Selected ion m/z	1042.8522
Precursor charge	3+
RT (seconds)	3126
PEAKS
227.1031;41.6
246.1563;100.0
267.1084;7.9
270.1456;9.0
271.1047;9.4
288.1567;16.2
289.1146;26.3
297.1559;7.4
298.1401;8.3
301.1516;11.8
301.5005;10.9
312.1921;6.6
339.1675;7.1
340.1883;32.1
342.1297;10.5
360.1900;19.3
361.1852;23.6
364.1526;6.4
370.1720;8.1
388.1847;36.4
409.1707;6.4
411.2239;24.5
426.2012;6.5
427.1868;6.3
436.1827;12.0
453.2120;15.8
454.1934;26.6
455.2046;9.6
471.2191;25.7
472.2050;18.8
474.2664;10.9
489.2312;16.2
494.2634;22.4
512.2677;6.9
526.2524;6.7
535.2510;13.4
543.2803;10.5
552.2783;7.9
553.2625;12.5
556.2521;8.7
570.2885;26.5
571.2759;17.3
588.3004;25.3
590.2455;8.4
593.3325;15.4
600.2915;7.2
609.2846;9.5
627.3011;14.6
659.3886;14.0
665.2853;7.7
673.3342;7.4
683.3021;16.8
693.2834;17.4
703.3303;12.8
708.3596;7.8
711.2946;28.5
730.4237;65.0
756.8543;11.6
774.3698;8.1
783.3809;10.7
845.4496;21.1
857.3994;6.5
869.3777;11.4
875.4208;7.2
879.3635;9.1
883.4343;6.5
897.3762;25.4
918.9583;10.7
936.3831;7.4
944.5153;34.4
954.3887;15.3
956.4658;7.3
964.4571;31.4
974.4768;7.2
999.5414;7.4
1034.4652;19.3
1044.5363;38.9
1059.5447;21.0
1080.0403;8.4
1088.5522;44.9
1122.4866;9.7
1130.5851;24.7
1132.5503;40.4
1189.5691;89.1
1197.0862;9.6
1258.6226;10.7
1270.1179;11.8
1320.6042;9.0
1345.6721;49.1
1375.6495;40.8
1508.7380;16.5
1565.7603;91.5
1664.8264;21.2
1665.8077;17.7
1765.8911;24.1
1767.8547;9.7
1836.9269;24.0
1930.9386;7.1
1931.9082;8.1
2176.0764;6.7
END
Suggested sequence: TVSSNVFTDPEIATVGYSQADVDAGKIDAR
Reliability: 99%
Competing matches: none
Mods: none
Precursor mass error: +6.2 ppm
Cleavages seen: 20 of 29
Precursor neutral mass: 3125.535 Da
What each peak is:
227.1031	internal PE
246.1563	y2
270.1456	b3-H2O
271.1047	internal SSN-H2O
288.1567	b3
289.1146	internal SSN
301.1516	internal SNV
340.1883	internal PEI
342.1297	internal DPE
361.1852	y3
364.1526	internal FTD
388.1847	internal VSSN
411.2239	internal PEIA
436.1827	internal GYSQ
471.2191	b5-H2O
472.2050	b5-NH3
474.2664	y4
489.2312	b5
570.2885	b6-H2O
571.2759	b6-NH3
588.3004	b6
659.3886	y6
673.3342	y13^2
730.4237	y7
774.3698	y15-H2O^2
783.3809	y15^2
845.4496	y8
883.4343	y17^2
918.9583	y18^2
944.5153	y9
1059.5447	y10
1080.0403	y21-NH3^2
1088.5522	y21^2
1130.5851	y11
1258.6226	y12
1270.1179	y24^2
1345.6721	y13
1508.7380	y14
1565.7603	y15
1664.8264	y16
1765.8911	y17
1836.9269	y18
2176.0764	y21

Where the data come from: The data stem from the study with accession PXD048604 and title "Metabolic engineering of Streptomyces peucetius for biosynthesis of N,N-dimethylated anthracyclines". This one is from Streptomyces peucetius subsp. caesius. Digest: trypsin. Spectra were acquired by HCD fragmentation; the instrument was Q Exactive HF.